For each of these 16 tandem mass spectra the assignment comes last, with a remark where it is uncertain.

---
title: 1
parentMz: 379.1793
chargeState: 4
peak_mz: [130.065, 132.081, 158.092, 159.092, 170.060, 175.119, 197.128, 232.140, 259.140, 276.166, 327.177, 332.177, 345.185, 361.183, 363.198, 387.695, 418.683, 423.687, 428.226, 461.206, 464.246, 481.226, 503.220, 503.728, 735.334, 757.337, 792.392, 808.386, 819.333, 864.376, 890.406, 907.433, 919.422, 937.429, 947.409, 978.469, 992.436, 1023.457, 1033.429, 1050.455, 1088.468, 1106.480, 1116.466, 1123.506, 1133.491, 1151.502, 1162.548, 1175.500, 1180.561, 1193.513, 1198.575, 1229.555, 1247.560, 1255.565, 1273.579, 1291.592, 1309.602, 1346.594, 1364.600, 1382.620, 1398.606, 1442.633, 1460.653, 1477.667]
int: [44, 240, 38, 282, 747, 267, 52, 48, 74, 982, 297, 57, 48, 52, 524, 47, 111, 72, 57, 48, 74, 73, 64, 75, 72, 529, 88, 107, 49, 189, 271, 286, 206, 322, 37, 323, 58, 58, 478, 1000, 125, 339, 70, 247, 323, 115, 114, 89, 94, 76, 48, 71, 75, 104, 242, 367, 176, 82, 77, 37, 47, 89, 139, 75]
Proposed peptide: WELLQQVDTSTR, carrying a calcium ion in place of two protons (+37.947 Da) at an undetermined site
Probability: 0.40
Interpreted peaks: y1 +R = 175.119, y2 +T = 276.166, y3 +S = 363.198, y4 +T = 464.246, y10 = 1198.575, b8 = 1050.455, b9 +T = 1151.502, y1-NH3 = 158.092, y2-NH3 = 259.140, y3-H2O = 345.185, y10-H2O = 1180.561, y11-H2O = 1309.602, b8-NH3 = 1033.429, b9-H2O = 1133.491, a9 = 1123.506, Imm-W = 159.092

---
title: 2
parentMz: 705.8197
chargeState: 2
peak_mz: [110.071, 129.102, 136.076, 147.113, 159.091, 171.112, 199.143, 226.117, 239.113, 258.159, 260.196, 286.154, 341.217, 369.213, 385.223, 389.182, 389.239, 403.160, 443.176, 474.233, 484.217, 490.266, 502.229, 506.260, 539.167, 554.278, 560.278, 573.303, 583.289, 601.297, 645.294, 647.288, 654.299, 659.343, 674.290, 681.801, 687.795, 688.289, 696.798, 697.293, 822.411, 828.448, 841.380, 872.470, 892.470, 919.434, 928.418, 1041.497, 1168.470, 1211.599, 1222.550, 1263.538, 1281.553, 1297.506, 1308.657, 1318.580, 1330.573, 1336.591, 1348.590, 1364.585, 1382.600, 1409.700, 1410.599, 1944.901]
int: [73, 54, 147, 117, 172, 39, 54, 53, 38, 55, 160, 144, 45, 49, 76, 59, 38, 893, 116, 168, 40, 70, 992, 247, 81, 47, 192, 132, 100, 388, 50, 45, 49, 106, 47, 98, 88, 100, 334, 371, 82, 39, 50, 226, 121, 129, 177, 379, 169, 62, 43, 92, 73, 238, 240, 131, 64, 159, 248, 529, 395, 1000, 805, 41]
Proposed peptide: GSVLEPEGTVEIK, carrying an iron(III) ion in place of three protons (+52.911 Da) at an undetermined site
Probability: 0.40
Interpreted peaks: y1 +K = 147.113, y2 +I = 260.196, y3 +E = 389.239, y8 = 872.470, b5 = 539.167, y1-H2O = 129.102, y12-NH3 = 1336.591, b3-H2O = 226.117

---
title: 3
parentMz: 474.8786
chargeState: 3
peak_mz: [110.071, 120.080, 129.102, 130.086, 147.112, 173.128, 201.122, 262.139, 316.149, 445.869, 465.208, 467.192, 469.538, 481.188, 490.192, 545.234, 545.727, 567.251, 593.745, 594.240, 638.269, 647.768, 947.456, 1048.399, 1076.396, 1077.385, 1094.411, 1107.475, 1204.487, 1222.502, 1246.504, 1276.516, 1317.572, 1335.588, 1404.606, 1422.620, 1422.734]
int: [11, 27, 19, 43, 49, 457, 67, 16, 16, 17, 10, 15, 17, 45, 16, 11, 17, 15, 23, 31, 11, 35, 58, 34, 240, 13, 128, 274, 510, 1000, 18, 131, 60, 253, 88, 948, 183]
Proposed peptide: no reliable match

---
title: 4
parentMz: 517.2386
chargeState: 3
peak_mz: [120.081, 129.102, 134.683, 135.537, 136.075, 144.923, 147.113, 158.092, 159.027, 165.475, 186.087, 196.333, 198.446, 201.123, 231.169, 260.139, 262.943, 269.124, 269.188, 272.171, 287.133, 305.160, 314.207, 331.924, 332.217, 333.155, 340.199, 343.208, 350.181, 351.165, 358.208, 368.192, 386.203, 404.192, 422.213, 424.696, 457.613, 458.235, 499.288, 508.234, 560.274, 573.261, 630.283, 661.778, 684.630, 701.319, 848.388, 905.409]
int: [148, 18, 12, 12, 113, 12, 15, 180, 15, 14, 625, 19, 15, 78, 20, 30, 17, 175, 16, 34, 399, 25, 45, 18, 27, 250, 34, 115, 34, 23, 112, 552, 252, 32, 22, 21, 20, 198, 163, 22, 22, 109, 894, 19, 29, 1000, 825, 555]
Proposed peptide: unassigned

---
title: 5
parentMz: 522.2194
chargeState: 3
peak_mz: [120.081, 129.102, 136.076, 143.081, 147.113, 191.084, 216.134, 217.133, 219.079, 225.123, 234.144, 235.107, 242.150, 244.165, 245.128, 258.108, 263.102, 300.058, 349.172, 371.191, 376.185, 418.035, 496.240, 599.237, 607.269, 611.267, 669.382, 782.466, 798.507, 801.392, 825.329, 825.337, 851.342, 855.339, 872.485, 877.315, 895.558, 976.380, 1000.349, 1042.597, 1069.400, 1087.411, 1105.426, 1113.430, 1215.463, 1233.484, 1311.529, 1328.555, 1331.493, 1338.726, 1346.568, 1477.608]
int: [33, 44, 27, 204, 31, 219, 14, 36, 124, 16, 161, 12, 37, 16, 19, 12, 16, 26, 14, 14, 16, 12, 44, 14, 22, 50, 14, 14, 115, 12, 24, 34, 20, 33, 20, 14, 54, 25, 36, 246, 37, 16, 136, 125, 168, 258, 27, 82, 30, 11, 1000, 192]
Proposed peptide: SMIQEVDEDFDSK and a sodium ion in place of a proton (+21.982 Da), position not fixed by the fragments
Probability: 0.90
From protein: EF-hand domain-containing protein D2 (Efhd2, Q9D8Y0) | Protein positions: 135-147
Interpreted peaks: y1 +K = 147.113, y2 +S = 234.144, y3 +D = 349.172, y4 +F = 496.240, y5 +D = 611.267, y7 +D(+21.98)E = 877.315, y8 +V = 976.380, y9 +E = 1105.426, y10 +Q = 1233.484, y11 +I = 1346.568, y12 +M = 1477.608, b2 +SM = 219.079, b7 = 825.337, b9 +ED = 1069.400, b11 +FD = 1331.493, y1-H2O = 129.102, y2-H2O = 216.134, y9-H2O = 1087.411, y10-H2O = 1215.463, y11-H2O = 1328.555, a2 = 191.084, internal DF-CO = 235.107, internal IQ = 242.150, internal QE = 258.108, internal DF = 263.102, internal IQE = 371.191, Imm-F = 120.081

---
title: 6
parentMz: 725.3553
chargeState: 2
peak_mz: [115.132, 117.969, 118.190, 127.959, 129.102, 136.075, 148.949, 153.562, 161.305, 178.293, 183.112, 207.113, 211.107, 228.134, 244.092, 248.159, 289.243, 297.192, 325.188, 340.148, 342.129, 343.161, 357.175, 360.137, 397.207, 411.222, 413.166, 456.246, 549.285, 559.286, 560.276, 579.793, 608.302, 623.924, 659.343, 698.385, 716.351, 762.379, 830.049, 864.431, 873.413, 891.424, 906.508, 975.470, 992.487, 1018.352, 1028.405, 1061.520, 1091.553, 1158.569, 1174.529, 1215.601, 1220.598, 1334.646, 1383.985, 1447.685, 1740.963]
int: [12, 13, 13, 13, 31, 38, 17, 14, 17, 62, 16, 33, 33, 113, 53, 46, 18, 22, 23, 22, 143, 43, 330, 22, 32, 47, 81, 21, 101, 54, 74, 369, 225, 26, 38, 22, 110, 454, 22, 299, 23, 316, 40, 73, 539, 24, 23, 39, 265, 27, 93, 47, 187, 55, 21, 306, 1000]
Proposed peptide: AYGPGIEPTGNM(+15.99)VK
Probability: 0.40
Interpreted peaks: y7 = 762.379, y8 +E = 891.424, y10 +GI = 1061.520, y11 +P = 1158.569, y11^2+ = 579.793, y12 +G = 1215.601, y12^2+ = 608.302, b6 = 559.286, y1-H2O = 129.102, y7-CH4SO = 698.385, y8-H2O = 873.413, a2 = 207.113, p-H2O^2+ = 716.351, internal GPGI = 325.188, internal PGIE = 397.207, Imm-Y = 136.075

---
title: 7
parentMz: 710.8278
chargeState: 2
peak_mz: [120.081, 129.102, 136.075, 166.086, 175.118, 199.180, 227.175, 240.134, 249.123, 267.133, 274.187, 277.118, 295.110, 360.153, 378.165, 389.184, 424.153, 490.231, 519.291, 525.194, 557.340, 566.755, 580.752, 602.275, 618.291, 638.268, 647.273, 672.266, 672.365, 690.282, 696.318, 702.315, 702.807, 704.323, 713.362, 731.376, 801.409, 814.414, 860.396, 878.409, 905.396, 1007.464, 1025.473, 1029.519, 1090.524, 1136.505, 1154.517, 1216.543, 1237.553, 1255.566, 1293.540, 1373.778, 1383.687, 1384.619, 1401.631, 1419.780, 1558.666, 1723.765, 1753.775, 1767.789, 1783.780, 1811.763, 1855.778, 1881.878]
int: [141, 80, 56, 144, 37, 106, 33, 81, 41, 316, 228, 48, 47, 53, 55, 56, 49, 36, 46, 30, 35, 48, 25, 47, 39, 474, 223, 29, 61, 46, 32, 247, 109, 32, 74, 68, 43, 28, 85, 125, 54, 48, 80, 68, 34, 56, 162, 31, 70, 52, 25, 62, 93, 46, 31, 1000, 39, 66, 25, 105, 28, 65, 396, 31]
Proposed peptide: EKMTQIM(+15.99)FETF
Probability: 0.99
Interpreted peaks: y1 +F = 166.086, y2 +T = 267.133, y5 +M(+15.99)FE = 690.282, b3 +EKM = 389.184, b4 +T = 490.231, b5 +Q = 618.291, b6 +I = 731.376, b7 +M(+15.99) = 878.409, b8 +F = 1025.473, b9 +E = 1154.517, b10 +T = 1255.566, y2-H2O = 249.123, y3-H2O = 378.165, y5-H2O = 672.266, b2-H2O = 240.134, b6-H2O = 713.362, b7-CH4SO = 814.414, b7-H2O = 860.396, b8-H2O = 1007.464, b9-CH4SO = 1090.524, b9-H2O = 1136.505, b10-H2O = 1237.553, p-NH3^2+ = 702.315, internal M(+15.99)FE = 424.153, Imm-F = 120.081

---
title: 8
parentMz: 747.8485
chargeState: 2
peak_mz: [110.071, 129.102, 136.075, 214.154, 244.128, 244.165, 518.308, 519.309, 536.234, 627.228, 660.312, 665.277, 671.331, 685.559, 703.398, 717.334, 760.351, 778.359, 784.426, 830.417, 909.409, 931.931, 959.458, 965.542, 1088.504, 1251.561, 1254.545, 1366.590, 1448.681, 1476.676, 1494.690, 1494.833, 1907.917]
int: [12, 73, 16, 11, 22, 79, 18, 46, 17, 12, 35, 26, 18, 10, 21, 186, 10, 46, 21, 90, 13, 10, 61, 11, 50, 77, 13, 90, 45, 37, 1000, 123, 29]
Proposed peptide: KDYEEIGPS(+27.99)IC(+57.02)R
Probability: 0.85
From protein: Actin-related protein 3 (Actr3, Q99JY9) | Protein positions: 398-409
Interpreted peaks: y5 = 660.312, y6 +G = 717.334, y7 +I = 830.417, y8 +E = 959.458, y9 +E = 1088.504, y10 +Y = 1251.561, y11 +D = 1366.590, b2 +KD = 244.128, b4 +YE = 536.234, b5 +E = 665.277, b6 +I = 778.359, b6-H2O = 760.351, p = 1494.690, Imm-Y = 136.075

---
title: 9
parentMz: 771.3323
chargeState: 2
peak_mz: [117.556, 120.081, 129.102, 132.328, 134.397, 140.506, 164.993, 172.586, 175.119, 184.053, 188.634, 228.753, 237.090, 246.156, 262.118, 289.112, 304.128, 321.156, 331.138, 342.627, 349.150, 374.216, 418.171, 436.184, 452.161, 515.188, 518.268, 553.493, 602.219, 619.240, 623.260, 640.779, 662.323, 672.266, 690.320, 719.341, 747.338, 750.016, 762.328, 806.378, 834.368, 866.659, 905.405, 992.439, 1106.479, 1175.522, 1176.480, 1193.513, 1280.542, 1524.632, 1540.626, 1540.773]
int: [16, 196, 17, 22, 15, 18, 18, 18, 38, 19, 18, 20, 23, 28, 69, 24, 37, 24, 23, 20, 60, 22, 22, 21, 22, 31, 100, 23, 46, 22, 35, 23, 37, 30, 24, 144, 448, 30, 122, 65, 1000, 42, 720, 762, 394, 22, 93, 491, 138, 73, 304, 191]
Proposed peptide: GGFSSNSAS(+27.99)GGSGSQAR
Probability: 0.45
Competing matches: GGFSSNSASGGS(+27.99)GSQAR (0.40)
Interpreted peaks under the best match: y1 +R = 175.119, y2 +A = 246.156, y3 +Q = 374.216, y5 +GS = 518.268, y7 +GS = 662.323, y8 +G = 719.341, y9 +S(+27.99) = 834.368, y10 +A = 905.405, y11 +S = 992.439, y12 +N = 1106.479, y13 +S = 1193.513, y14 +S = 1280.542, y14^2+ = 640.779, b3 +GGF = 262.118, b4 +S = 349.150, b5 +S = 436.184, y13-NH3 = 1176.480, b4-H2O = 331.138, b5-H2O = 418.171, b7-H2O = 619.240, a4 = 321.156, p-H2O^2+ = 762.328, internal SSN = 289.112, Imm-F = 120.081

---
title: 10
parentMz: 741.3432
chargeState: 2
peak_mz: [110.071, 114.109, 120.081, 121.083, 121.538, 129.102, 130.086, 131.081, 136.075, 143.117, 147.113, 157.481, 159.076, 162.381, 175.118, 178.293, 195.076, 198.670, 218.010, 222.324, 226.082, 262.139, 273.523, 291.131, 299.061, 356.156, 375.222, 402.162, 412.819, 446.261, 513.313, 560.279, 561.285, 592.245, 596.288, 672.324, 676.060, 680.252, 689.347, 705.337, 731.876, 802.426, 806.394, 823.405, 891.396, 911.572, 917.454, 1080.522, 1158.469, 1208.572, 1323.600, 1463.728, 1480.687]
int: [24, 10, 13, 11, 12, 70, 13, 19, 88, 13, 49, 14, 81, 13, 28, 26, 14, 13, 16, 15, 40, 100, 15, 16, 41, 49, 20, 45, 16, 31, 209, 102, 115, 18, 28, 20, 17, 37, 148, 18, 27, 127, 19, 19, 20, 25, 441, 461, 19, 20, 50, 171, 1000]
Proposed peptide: TGS(+27.99)QYDIQDAIDK
Probability: 0.90
From protein: Desmoplakin (Dsp, E9Q557) | Protein positions: 2536-2548
Interpreted peaks: y1 +K = 147.113, y2 +D = 262.139, y3 +I = 375.222, y4 +A = 446.261, y5 +D = 561.285, y6 +Q = 689.347, y7 +I = 802.426, y8 +D = 917.454, y9 +Y = 1080.522, y10 +Q = 1208.572, y11 +S(+27.99) = 1323.600, b2 +TG = 159.076, b4 +S(+27.99)Q = 402.162, b6 +YD = 680.252, y1-H2O = 129.102, y1-NH3 = 130.086, y6-NH3 = 672.324, y10-NH3^2+ = 596.288, a2 = 131.081, Imm-Y = 136.075

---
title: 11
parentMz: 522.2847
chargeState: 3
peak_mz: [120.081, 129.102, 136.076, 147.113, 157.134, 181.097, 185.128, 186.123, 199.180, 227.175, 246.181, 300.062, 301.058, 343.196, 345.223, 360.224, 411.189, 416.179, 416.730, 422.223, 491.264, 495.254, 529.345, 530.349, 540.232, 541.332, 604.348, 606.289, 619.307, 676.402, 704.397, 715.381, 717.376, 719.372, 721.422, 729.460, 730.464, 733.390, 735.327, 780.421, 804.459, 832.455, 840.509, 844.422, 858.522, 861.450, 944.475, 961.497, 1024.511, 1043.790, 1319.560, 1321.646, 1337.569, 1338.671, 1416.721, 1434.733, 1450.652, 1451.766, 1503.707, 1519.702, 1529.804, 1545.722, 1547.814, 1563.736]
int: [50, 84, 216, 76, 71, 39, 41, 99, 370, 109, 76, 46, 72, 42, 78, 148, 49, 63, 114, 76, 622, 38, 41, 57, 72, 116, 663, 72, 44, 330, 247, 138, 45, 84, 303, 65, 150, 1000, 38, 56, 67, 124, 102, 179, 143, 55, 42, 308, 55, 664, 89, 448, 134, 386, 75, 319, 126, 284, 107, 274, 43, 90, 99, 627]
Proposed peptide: LLKE(+57.02)YQELMNVK
Probability: 0.40
Competing matches: LLK(+57.02)EYQELMNVK (0.30)
Interpreted peaks under the best match: y1 +K = 147.113, y2 +V = 246.181, y3 +N = 360.224, y4 +M = 491.264, y5 +L = 604.348, y6 +E = 733.390, y7 +Q = 861.450, y8 +Y = 1024.511, y10 +KE(+57.02) = 1338.671, y11 +L = 1451.766, b2 +LL = 227.175, b4 +KE(+57.02) = 541.332, b5 +Y = 704.397, b6 +Q = 832.455, b6^2+ = 416.730, b7 +E = 961.497, y1-H2O = 129.102, y3-NH3 = 343.196, y6-H2O = 715.381, y7-NH3 = 844.422, y7-H2O^2+ = 422.223, y10-NH3 = 1321.646, y11-NH3 = 1434.733, y11-H2O^2+ = 717.376, b7-NH3 = 944.475, a2 = 199.180, a5 = 676.402, a6 = 804.459, internal KE(+57.02)YQ = 606.289, Imm-Y = 136.076

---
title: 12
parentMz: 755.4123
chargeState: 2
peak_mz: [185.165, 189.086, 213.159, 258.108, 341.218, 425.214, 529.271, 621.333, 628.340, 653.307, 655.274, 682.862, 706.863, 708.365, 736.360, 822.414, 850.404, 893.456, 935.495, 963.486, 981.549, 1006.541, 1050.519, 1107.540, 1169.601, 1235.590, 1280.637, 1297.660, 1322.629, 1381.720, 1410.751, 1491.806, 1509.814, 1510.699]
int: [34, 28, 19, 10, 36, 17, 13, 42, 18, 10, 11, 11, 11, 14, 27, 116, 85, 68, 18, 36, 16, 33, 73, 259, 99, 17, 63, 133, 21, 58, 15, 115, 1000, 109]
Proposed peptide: VIQYLAH(+57.02)VASSHK
Probability: 0.90
Interpreted peaks: y5 = 529.271, y6 +V = 628.340, y7 +H(+57.02) = 822.414, y8 +A = 893.456, y9 +L = 1006.541, y10 +Y = 1169.601, y11 +Q = 1297.660, y12 +I = 1410.751, b2 +VI = 213.159, b3 +Q = 341.218, b8 = 981.549, y11-NH3 = 1280.637, a2 = 185.165, p = 1509.814

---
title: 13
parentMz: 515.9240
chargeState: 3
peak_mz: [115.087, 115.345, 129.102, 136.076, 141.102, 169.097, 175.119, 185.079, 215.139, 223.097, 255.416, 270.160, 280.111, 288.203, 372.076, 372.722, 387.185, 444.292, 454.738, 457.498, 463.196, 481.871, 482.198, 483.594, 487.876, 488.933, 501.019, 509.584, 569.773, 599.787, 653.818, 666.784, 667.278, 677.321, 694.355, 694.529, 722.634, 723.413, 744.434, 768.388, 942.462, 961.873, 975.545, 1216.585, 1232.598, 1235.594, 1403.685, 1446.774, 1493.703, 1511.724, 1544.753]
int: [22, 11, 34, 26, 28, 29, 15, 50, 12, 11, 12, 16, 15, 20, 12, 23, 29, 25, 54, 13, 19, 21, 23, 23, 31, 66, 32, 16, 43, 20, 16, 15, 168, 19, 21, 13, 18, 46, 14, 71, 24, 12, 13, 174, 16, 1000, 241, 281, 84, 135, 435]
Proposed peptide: AAPAPPGC(+57.02)HQN(+0.98)GVIR
Probability: 0.90
Competing matches: AAPAPPGC(+57.02)HQ(+0.98)NGVIR (0.10)
From protein: Unconventional myosin-Ie (Myo1e, E9Q634) | Protein positions: 953-967
Interpreted peaks under the best match: y1 +R = 175.119, y2 +I = 288.203, y4 +GV = 444.292, y10^2+ = 569.773, y11 +P = 1235.594, y12^2+ +A = 653.818, y13 +P = 1403.685, b14-H2O^2+ = 677.321, a2 = 115.087

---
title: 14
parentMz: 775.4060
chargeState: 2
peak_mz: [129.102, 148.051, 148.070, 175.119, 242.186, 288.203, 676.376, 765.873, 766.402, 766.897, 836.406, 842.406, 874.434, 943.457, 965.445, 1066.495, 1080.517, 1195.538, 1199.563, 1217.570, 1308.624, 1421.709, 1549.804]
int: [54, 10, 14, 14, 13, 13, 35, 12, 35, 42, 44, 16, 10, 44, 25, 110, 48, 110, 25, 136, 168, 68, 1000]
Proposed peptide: KLIELTAE(-18.01)YAC(+57.02)TR
Probability: 0.15
Competing matches: KLIELTAEYAC(+57.02)T(-18.01)R (0.10); KLIELT(-18.01)AEYAC(+57.02)TR (0.10)
Interpreted peaks under the best match: y1 +R = 175.119, y9 = 1066.495, y10 +E = 1195.538, y11 +I = 1308.624, y12 +L = 1421.709, b2 +KL = 242.186, p-H2O^2+ = 766.402, p-NH3^2+ = 766.897, p = 1549.804

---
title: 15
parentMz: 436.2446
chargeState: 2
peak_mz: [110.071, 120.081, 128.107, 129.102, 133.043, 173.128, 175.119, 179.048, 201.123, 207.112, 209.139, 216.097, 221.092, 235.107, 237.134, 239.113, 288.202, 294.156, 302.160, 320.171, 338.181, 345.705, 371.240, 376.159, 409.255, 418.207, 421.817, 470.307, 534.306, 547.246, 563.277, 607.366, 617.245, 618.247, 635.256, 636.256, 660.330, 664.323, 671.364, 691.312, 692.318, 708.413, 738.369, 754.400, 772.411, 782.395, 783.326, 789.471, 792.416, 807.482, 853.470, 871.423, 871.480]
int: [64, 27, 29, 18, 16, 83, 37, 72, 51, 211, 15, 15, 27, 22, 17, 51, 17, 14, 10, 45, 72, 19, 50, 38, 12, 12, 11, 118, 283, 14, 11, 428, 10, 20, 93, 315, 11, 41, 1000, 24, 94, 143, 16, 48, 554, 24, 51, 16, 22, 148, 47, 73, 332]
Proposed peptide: VTHVM(+15.99)IR
Probability: 0.98
From protein: Tyrosine-protein phosphatase non-receptor type 11 (Ptpn11, P35235) | Protein positions: 167-173
Interpreted peaks: y1 +R = 175.119, y2 +I = 288.202, y4 +VM(+15.99) = 534.306, y5 +H = 671.364, y6 +T = 772.411, b2 +VT = 201.123, b3 +H = 338.181, y3-CH4SO = 371.240, y3-NH3 = 418.207, y4-CH4SO = 470.307, y5-CH4SO = 607.366, y6-CH4SO = 708.413, y6-H2O = 754.400, b3-H2O = 320.171, a2 = 173.128, p = 871.480, internal HV-CO = 209.139, internal HV = 237.134, internal TH = 239.113, Imm-H = 110.071

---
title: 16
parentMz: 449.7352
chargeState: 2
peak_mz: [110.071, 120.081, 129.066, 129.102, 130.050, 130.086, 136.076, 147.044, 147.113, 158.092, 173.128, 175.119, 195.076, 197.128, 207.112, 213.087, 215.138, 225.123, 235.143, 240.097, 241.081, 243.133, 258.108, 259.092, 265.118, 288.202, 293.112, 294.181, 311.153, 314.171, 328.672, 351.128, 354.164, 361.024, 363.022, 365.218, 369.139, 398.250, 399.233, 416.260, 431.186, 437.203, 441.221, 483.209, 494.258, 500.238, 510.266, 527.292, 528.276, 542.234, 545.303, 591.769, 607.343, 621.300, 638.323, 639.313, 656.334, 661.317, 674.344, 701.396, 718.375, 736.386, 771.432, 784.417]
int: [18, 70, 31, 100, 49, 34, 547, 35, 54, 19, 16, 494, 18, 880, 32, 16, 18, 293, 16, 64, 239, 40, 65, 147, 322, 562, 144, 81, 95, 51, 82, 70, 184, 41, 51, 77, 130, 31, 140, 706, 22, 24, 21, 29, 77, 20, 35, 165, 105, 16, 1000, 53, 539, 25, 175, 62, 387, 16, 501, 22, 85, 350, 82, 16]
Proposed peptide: Q(-17.03)LEEQLR
Probability: 0.70
Interpreted peaks: y1 +R = 175.119, y2 +L = 288.202, y3 +Q = 416.260, y4 +E = 545.303, y5 +E = 674.344, b2 +Q(-17.03)L = 225.123, b3 +E = 354.164, b4 +E = 483.209, y1-NH3 = 158.092, y3-H2O = 398.250, y3-NH3 = 399.233, y4-H2O = 527.292, y4-NH3 = 528.276, y5-H2O = 656.334, y5-H2O^2+ = 328.672, b2-H2O = 207.112, a2 = 197.128, p-NH3^2+ = 441.221, internal LE-CO = 215.138, internal EQ-H2O = 240.097, internal EE-H2O = 241.081, internal LE = 243.133, internal EQ = 258.108, internal EE = 259.092

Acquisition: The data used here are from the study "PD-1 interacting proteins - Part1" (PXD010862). Taxon: Mus musculus. The study identifies proteins interacting with the coinhibitory receptor PD-1 in primary mouse CD4+ effector T cells by affinity purification of endogenously Twin-Strep-tagged PD-1 followed by mass spectrometry. Cells from PD-1-OST knock-in mice and from wild-type control mice were left unstimulated or treated with pervanadate for 2, 5 or 15 min, in three independent biological replicates. Proteins were cut into peptides with trypsin. The mass spectrometer used for acquisition was Orbitrap Fusion Lumos. The peak lists were processed by MaxQuant, which moves fragments of known charge to their 1+ m/z.